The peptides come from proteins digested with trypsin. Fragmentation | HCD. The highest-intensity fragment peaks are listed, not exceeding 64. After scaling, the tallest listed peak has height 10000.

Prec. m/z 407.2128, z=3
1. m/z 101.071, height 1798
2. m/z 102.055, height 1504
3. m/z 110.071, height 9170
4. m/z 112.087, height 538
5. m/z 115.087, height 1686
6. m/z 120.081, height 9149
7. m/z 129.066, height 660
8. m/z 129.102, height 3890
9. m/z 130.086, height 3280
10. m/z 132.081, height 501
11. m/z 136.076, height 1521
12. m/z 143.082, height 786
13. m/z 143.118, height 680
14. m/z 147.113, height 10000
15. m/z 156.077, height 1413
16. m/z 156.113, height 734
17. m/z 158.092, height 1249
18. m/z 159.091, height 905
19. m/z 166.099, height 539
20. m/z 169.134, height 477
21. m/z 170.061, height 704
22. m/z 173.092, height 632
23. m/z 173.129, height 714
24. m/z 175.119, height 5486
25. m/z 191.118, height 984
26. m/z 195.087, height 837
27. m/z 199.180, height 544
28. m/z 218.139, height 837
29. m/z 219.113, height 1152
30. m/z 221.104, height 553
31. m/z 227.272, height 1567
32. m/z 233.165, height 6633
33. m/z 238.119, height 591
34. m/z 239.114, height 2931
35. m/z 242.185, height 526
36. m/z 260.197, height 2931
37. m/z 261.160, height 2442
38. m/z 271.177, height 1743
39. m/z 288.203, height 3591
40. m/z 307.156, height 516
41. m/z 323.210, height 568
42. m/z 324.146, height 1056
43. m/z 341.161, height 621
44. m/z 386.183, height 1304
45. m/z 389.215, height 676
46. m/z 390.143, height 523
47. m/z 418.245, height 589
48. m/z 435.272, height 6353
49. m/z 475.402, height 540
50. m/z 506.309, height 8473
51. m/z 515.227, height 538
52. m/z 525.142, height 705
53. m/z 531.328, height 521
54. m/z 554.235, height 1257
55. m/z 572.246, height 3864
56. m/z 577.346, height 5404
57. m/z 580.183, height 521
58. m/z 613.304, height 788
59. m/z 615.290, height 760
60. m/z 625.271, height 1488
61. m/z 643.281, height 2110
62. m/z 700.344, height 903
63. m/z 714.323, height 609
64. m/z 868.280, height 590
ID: HTFEGAAAFLR
Reliability: 0.99
PTMs: none
Molecular formula: C56H82N16O15
Monoisotopic mass: 1218.6146 Da
Bond coverage: 9 of 10
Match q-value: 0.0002
Precursor neutral mass: 1218.617 Da
Cleavage: one end was not made by the enzyme
Assigned peaks: immonium H at 110.071, immonium F at 120.081, y4 at 506.309, int(FL-CO) at 233.165, y3 at 435.272, y1 at 175.119, y5 at 577.346, b5 at 572.246, y2 at 288.203, b2 at 239.114, int(FL) at 261.160, b6 at 643.281, int(GA-CO) at 101.071, y2-NH3 at 271.177, int(AA-CO) at 115.087, immonium E at 102.055, b6-H2O at 625.271, b3 at 386.183, b5-H2O at 554.235, y1-NH3 at 158.092, int(AF) at 219.113, int(AF-CO) at 191.118, y3²⁺ at 218.139, int(AA) at 143.082, a6 at 615.290, int(GA) at 129.066, b7 at 714.323, y3-NH3 at 418.245, b2-H2O at 221.104, immonium R-NH3 at 112.087, b4 at 515.227